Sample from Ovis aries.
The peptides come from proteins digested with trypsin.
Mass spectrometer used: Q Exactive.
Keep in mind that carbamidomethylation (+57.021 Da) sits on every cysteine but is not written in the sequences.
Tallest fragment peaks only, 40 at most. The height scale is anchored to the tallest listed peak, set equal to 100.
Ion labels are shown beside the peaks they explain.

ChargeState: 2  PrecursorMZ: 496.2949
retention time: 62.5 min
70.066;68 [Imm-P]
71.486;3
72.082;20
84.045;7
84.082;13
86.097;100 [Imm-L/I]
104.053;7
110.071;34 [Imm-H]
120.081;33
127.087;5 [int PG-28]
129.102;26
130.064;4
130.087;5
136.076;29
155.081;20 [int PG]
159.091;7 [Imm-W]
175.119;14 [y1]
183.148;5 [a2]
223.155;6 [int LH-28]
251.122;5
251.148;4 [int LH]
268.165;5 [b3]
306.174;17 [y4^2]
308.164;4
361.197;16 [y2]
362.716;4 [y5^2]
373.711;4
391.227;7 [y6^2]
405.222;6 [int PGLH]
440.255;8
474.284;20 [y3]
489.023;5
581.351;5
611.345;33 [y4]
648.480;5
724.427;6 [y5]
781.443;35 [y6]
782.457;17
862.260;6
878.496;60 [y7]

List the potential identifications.
LPGLHIWR 0.99

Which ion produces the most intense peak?
At m/z 86.097 the ion is Imm-L/I, which denotes the immonium ion of leucine or isoleucine.

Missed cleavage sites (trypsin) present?
No missed sites.

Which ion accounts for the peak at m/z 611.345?
m/z 611.345 corresponds to y4, i.e. the last 4 residues (HIWR), charge 1+.